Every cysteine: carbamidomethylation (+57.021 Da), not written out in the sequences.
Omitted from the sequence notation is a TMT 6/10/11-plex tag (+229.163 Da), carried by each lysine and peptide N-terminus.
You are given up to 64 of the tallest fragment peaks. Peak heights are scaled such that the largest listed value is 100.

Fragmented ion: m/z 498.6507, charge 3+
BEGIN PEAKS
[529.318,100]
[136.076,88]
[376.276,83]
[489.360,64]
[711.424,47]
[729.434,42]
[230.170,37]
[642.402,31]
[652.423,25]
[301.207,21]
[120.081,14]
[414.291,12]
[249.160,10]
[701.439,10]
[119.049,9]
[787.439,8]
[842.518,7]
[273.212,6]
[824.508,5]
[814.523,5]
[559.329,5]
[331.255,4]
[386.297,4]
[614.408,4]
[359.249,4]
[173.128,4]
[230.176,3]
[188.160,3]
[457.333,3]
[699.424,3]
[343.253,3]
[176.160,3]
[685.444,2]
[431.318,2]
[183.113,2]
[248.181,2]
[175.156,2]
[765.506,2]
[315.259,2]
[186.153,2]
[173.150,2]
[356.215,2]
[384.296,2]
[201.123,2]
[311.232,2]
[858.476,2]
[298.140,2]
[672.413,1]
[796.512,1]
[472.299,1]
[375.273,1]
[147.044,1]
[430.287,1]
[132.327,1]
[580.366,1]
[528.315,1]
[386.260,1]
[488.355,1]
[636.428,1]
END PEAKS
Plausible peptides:
- ALDLSLYLK, 99%
PTMs: only the fixed ones
Share of listed intensity explained: 85%
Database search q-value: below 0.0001
Source protein: Endoplasmic reticulum aminopeptidase 1 (ERAP1, Q9NZ08)
Residues: 657-665
Taxon: Homo sapiens
Observed mass: 1492.930 Da
Residues the ladder does not order: none
Ions assigned: 529.32 is b3, 136.08 is imm(Y), 376.28 is y1, 489.36 is y2, 711.42 is b5-H2O, 729.43 is b5, 230.17 is whole tag, 642.40 is b4, 652.42 is y3, 301.21 is b1, 414.29 is b2, 701.44 is a5, 842.52 is b6, 273.21 is a1, 824.51 is b6-H2O, 814.52 is a6, 386.30 is a2, 614.41 is a4, 359.25 is y1-NH3, 173.13 is int LS-CO, 183.11 is int LS-H2O, 765.51 is y4, 201.12 is int LS

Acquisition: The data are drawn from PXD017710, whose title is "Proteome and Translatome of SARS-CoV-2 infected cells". The sample was taken from Homo sapiens. Sample conditions: run type: fraction series; material: cells; fraction: 7. Proteins were digested with trypsin. These are HCD spectra acquired on Q Exactive HF.